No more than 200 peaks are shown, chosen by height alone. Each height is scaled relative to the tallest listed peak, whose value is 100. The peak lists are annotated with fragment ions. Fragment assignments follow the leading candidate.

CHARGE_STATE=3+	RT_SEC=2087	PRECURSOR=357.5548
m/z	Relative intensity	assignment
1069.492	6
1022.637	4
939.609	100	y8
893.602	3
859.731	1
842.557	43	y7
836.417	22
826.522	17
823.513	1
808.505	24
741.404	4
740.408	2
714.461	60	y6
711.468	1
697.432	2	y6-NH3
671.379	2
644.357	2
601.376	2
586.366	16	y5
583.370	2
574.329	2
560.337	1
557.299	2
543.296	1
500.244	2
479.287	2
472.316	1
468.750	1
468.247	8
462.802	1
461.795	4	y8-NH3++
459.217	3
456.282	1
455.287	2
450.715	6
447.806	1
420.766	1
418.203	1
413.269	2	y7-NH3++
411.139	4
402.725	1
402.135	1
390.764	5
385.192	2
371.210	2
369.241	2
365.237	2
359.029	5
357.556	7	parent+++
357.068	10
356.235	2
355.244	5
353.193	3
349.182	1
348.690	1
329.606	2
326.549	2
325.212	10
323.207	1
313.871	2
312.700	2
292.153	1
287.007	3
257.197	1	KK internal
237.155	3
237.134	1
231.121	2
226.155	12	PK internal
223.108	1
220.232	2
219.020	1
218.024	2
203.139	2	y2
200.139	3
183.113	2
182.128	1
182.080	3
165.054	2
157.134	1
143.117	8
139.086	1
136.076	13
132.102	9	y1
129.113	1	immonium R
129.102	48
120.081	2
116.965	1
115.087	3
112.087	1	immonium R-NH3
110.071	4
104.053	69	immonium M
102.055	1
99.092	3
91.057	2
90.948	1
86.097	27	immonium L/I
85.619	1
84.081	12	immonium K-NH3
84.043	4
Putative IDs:
1. MPKKNRIAI - 99%
Modifications: none | Mass error: -0.4 ppm | Cleavages seen: 6 of 8 | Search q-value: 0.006 | Neutral mass: 1069.643 Da | Stretches of unproven order: N5-I7

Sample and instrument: Derived from Homo sapiens. Sample conditions: extract: MHC class I immunoprecipitated peptides. Protease: none. The mass spectrometer used for acquisition was orbitrap.